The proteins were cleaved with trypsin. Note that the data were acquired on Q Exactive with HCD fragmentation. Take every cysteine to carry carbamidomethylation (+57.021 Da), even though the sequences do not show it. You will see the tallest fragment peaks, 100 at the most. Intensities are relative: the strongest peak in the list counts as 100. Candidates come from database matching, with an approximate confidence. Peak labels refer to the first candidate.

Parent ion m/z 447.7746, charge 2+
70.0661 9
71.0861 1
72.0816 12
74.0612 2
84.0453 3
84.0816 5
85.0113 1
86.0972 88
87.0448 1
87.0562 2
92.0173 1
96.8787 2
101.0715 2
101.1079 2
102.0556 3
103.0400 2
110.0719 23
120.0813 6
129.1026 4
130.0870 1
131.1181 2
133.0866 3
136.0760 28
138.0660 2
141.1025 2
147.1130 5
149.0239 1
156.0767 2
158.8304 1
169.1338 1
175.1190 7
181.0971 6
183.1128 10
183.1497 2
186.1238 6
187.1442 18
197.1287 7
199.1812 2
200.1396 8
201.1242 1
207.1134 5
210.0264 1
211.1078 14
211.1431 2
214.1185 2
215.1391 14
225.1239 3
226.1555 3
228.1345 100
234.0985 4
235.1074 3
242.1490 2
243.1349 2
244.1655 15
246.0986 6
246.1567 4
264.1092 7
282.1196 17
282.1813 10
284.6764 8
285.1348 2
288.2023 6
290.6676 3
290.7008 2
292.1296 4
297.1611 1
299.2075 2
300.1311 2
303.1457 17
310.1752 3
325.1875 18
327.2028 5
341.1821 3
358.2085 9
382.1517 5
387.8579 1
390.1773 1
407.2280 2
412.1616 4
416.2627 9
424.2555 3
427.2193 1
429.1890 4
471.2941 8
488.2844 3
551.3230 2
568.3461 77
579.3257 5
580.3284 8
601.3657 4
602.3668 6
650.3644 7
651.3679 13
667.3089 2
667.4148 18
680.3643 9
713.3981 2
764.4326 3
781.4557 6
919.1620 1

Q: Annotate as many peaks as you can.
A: y1 +K = 147.1130 | y2 +P = 244.1655 | y3 +N = 358.2085 | y4 +L = 471.2941 | y5 +P = 568.3461 | y5^2+ = 284.6764 | y6 +V = 667.4148 | y7 +N = 781.4557 | b2 +LN = 228.1345 | b3 +V = 327.2028 | b4 +P = 424.2555 | y1-H2O = 129.1026 | y1-NH3 = 130.0870 | y2-H2O = 226.1555 | y3-NH3 = 341.1821 | y5-NH3 = 551.3230 | y7-NH3 = 764.4326 | b2-NH3 = 211.1078 | b3-NH3 = 310.1752 | b4-NH3 = 407.2280 | a2 = 200.1396 | a3 = 299.2075 | int(VP-CO) = 169.1338 | int(PL-CO) = 183.1497 | int(NV-CO) = 186.1238 | int(VP) = 197.1287 | int(PL) = 211.1431 | int(NV) = 214.1185 | int(PLN) = 325.1875 | immonium P = 70.0661 | immonium V = 72.0816 | immonium K-NH3 = 84.0816 | immonium L/I = 86.0972 | immonium N = 87.0562 | immonium K = 101.1079

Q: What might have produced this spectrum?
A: LNVPLNPK
Probability correct: 99%
Alternative assignments: nothing close

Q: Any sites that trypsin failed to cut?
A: None were missed.

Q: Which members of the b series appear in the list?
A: b2, b3 and b4.

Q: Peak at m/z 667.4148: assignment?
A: For m/z 667.4148, the assignment is y6: the last 6 residues (VPLNPK), charge 1+.